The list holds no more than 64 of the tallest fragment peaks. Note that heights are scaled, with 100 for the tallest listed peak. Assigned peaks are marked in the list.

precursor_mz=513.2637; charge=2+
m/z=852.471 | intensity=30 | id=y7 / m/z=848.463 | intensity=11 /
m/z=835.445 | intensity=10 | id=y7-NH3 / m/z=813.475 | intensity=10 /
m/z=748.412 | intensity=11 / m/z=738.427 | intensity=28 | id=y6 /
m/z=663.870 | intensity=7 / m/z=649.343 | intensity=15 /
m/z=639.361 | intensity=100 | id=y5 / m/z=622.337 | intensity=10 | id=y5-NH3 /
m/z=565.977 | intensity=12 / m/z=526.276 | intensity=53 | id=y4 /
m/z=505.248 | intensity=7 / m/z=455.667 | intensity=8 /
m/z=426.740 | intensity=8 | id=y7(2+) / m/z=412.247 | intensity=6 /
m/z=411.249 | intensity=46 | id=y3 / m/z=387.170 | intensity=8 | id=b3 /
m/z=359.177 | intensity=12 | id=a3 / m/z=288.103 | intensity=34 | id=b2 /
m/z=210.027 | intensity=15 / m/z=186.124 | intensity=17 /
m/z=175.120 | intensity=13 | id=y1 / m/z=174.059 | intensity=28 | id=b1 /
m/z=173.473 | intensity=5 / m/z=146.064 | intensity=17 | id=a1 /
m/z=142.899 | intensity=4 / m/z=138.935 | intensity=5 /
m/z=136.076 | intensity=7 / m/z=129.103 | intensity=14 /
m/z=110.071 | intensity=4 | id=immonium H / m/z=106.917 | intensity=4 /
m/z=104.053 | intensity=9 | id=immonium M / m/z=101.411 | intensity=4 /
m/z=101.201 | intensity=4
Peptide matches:
#1 [Acetyl]-MNVIDHVR 0.99
PTMs: acetylation on the N-terminus | Formula: C43H72N14O13S | Precursor error: +0.4 ppm | Matched intensity: 71% | Backbone bonds with an ion: 6 of 7 | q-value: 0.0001

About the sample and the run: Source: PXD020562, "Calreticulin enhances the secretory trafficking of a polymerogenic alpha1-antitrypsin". The sample material stems from Homo sapiens. Sample conditions: strain: Huh7.5; material: hepatoma cells; treatment: transfected with eYFP-ATZ; extract: GFP-Trap pull-down of eYFP-ATZ. For digestion, trypsin was used. Spectra were acquired by HCD fragmentation.